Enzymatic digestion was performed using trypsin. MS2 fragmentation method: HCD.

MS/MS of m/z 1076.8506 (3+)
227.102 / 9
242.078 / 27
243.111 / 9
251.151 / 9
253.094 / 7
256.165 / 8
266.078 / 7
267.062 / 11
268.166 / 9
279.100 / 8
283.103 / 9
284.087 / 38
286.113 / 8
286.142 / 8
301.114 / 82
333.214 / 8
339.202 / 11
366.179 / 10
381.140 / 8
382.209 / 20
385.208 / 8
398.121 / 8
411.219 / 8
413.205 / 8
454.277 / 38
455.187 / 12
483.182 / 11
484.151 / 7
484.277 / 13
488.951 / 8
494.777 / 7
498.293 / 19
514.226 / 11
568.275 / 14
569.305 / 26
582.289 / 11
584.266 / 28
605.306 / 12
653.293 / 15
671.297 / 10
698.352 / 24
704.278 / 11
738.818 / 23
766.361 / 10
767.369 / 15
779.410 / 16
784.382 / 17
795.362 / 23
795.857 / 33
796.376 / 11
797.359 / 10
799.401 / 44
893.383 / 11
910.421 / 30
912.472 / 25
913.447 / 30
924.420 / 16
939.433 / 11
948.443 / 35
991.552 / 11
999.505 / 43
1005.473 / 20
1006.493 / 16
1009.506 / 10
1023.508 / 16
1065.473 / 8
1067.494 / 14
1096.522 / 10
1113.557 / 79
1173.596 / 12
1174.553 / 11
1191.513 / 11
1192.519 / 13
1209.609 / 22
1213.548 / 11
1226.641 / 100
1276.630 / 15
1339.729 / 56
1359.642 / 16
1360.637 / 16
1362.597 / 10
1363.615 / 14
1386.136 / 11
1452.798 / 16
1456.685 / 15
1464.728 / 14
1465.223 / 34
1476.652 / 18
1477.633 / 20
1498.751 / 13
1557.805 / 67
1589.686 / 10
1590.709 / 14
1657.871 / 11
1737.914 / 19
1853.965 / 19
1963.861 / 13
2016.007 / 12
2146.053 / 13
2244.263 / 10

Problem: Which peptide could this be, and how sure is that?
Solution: NGEPLGNSDSIEYDGNNLILNSLTEDHIGK
Assignment confidence: 0.99
Alternative assignments: n/a

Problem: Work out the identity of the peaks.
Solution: 268.166: internal PLG, 283.103: b3-H2O, 284.087: b3-NH3, 286.113: internal GNN, 301.114: b3, 366.179: internal DHI, 381.140: b4-NH3, 382.209: internal PLGN, 454.277: y4, 483.182: internal TEDH, 568.275: b6, 569.305: y5, 584.266: internal PLGNSD, 605.306: y11-NH3^2, 698.352: y6, 799.401: y7, 912.472: y8, 999.505: y9, 1096.522: y10-NH3, 1113.557: y10, 1209.609: y11-NH3, 1213.548: b12, 1226.641: y11, 1339.729: y12, 1359.642: y25^2, 1452.798: y13, 1456.685: b27^2, 1464.728: y27^2, 1465.223: y27^2 M+1, 1737.914: y16, 2016.007: y18